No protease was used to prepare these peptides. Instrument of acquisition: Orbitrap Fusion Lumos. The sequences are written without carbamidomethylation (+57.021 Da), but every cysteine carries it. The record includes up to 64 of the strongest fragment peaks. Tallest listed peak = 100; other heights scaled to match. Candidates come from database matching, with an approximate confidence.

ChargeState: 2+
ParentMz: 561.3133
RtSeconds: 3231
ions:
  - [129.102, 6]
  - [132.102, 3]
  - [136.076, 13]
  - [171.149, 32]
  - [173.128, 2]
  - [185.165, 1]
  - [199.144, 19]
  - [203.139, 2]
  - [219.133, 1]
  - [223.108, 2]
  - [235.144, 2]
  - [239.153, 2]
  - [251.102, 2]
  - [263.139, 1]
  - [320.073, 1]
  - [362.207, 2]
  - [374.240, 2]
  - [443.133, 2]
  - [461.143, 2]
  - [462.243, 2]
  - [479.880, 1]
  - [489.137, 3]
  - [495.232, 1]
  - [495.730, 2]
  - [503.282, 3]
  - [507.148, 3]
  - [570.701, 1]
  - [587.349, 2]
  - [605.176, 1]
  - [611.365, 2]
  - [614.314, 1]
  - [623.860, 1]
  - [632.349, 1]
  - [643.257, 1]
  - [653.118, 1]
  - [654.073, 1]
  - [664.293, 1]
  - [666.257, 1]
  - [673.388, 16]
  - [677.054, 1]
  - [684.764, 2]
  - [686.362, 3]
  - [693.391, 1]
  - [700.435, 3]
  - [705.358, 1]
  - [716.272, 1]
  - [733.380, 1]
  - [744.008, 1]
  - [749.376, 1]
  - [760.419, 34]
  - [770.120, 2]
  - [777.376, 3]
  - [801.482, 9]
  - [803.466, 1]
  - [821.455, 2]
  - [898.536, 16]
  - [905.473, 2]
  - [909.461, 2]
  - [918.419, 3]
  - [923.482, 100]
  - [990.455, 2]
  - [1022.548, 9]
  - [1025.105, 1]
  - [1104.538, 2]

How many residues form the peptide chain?
Length: 10 residues.

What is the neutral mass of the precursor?
Subtract 1.00728 from the m/z and multiply the result by 2: 1120.612 Da.

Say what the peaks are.
y3 374.240
y4 503.282
y6 673.388
y7 760.419
y8 923.482
y8^2 462.243
y9 1022.548
b2 199.144
b3 362.207
y1-18 129.102
y8-18 905.473
a2 171.149
internal-YS-28 223.108
internal-VY-28 235.144
internal-YS 251.102
internal-VY 263.139
imm(Y) 136.076

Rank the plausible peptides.
1. VVYSGLENIK | 0.99

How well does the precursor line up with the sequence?
Error in ppm: -0.7 (calculated m/z 561.3137).

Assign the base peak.
The peak at m/z 923.482 belongs to y8, i.e. the last 8 residues (YSGLENIK), charge 1+.